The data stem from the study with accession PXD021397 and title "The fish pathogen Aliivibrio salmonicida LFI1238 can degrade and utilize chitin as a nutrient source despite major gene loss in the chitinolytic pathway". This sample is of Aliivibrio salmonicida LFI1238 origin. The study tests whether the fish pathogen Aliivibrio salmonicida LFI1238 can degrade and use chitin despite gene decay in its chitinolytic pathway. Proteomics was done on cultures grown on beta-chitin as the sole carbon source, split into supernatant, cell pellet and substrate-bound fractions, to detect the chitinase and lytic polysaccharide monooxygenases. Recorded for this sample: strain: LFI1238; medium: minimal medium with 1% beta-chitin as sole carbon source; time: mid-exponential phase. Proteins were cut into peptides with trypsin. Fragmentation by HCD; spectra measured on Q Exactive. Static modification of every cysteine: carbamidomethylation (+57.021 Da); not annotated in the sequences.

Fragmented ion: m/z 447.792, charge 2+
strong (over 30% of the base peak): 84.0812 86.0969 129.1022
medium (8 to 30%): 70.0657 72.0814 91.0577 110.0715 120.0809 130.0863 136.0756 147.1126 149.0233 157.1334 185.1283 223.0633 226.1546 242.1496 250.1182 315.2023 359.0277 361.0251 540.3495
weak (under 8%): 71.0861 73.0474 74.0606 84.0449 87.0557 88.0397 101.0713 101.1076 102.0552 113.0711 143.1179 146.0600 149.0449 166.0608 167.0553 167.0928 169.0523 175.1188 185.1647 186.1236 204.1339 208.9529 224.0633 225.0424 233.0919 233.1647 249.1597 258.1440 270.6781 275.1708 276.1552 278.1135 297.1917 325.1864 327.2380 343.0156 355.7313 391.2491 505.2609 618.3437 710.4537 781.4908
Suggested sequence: LAGLPKPAK
ID confidence: 99%
Formula: C42H75N11O10 | Matched intensity: 58% | Cleavages seen: 6 of 8 | Precursor neutral mass: 893.569 Da | Order not shown by the fragments: P5-K6, P7-A8
Fragment ions: P immonium = 70.0657; K-NH3 immonium = 84.0812; L/I immonium = 86.0969; K immonium = 101.1076; y(1)-H2O = 129.1022; y(1)-NH3 = 130.0863; y(1) = 147.1126; a(2) = 157.1334; b(2) = 185.1283; internal-PK = 226.1546; b(3) = 242.1496; y(5)++ = 270.6781; y(3)-H2O = 297.1917; y(3) = 315.2023; y(7)++ = 355.7313; y(8)++ = 391.2491; y(5) = 540.3495; y(7) = 710.4537; y(8) = 781.4908